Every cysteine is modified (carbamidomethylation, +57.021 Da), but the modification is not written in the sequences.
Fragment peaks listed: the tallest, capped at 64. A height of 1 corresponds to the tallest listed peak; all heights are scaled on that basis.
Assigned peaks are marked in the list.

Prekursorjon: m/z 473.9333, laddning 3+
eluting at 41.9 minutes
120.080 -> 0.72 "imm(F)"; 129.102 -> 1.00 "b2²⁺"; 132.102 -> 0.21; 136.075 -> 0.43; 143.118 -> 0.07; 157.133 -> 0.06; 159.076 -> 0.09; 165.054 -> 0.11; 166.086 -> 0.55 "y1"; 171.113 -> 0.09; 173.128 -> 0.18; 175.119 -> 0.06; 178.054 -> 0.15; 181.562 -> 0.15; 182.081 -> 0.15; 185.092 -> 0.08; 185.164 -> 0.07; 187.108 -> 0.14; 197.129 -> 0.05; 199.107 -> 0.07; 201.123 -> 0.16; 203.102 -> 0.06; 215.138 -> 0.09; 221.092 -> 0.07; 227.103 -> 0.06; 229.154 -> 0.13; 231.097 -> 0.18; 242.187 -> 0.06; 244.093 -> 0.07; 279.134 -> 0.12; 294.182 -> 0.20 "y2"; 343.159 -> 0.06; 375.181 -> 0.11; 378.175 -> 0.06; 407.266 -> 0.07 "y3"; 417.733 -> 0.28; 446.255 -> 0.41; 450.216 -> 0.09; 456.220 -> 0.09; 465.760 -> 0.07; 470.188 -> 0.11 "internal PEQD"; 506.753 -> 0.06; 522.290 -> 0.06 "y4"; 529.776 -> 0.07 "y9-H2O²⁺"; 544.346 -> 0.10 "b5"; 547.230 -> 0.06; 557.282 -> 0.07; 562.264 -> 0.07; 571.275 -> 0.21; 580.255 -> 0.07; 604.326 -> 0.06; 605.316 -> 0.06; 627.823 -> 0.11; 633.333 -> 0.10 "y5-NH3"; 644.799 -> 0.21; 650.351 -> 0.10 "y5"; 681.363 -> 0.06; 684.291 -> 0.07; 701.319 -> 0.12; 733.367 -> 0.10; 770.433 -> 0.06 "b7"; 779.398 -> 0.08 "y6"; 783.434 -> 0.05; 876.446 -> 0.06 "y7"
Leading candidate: KKSLSPEQDIKF
Confidence: confident
Calculated mass: 1418.7769 Da; Precursor error: +0.8 ppm; Matched intensity: 36%; Bonds covered: 8 of 11; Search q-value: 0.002; Species: Homo sapiens; Peptide ends: one end was not made by the enzyme

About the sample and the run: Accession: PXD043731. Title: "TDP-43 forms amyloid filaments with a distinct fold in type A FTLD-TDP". Organism: Homo sapiens. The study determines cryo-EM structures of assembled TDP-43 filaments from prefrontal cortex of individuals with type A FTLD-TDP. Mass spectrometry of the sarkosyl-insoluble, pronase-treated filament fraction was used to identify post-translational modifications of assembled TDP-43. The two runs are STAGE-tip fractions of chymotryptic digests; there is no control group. The sample was digested using chymotrypsin. Spectra were acquired by HCD fragmentation; the instrument was Orbitrap Eclipse.